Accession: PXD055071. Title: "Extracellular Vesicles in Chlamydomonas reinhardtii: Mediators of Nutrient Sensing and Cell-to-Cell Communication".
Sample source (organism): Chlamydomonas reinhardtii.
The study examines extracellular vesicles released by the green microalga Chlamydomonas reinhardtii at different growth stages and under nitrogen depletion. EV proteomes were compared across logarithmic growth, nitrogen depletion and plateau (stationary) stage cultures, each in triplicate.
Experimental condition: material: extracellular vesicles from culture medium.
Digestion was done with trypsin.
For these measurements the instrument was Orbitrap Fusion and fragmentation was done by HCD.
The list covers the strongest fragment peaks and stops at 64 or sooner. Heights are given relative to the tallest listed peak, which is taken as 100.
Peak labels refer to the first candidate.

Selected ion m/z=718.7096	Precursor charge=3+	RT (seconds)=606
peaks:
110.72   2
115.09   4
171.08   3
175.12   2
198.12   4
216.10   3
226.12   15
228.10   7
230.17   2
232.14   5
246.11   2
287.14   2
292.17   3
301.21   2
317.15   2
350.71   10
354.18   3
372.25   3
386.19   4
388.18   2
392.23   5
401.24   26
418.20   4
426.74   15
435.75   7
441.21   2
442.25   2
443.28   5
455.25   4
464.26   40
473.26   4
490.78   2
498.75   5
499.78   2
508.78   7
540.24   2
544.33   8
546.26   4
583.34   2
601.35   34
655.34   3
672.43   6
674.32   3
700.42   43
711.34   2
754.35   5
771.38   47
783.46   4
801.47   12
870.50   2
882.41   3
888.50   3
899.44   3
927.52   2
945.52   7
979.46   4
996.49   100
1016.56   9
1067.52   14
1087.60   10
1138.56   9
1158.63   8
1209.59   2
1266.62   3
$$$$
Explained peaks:
175.12,y1
232.14,y2
418.20,y4
546.26,y5
674.32,y6
771.38,y7
386.19,y7++
899.44,y8
996.49,y9
498.75,y9++
1067.52,y10
1138.56,y11
1266.62,y13
372.25,b2
443.28,b3
544.33,b4
601.35,b5
700.42,b6
801.47,b7
888.50,b8
945.52,b9
1016.56,b10
1087.60,b11
1158.63,b12
754.35,y7-NH3
882.41,y8-NH3
979.46,y9-NH3
583.34,b5-H2O
783.46,b7-H2O
870.50,b8-H2O
927.52,b9-H2O
672.43,a6
198.12,internal PQ-CO
216.10,internal SGA
226.12,internal PQ
228.10,internal TSG-H2O
246.11,internal TSG
287.14,internal SGAA
317.15,internal TSGA
354.18,internal QPQ
230.17,tag ion
Best match: (tmt)-AAATGVTSGAAAPQPQQGEGR
Match confidence: 0.99
Modified residues: a TMT 6/10/11-plex tag on the N-terminus
Chemical formula: C86[13C]4H149N28[15N]O32
Monoisotopic mass: 2153.1028 Da
Backbone bonds with an ion: 18 of 20
Order not fixed by the main ion series: A1-A2, G18-E19